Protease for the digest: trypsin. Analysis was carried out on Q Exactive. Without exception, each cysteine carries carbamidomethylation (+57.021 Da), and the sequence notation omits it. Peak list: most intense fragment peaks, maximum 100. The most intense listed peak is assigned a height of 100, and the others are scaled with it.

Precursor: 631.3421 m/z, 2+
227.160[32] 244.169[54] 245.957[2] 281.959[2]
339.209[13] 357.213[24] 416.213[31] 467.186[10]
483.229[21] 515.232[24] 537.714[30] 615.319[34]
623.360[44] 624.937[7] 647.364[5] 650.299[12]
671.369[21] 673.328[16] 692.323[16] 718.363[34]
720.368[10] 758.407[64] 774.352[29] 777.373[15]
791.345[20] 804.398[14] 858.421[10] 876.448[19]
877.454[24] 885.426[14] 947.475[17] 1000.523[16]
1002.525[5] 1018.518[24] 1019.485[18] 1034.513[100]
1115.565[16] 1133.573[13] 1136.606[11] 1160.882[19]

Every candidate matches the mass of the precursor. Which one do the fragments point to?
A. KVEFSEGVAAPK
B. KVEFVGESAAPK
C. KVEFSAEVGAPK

Candidate A: KVEFSEGVAAPK. In terms of matched b and y ions, the counts are 12 for A, 9 for B and 9 for C.

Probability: 0.99
Interpreted peaks: 1034.513 y10; 758.407 y8; 244.169 y2; 357.213 b3; 1018.518 b10; 671.369 y7; 876.448 b8; 947.475 b9; 1000.523 b10-H2O; 1115.565 b11; 777.373 b7; 339.209 b3-H2O; 1133.573 y11; 720.368 b6; 858.421 b8-H2O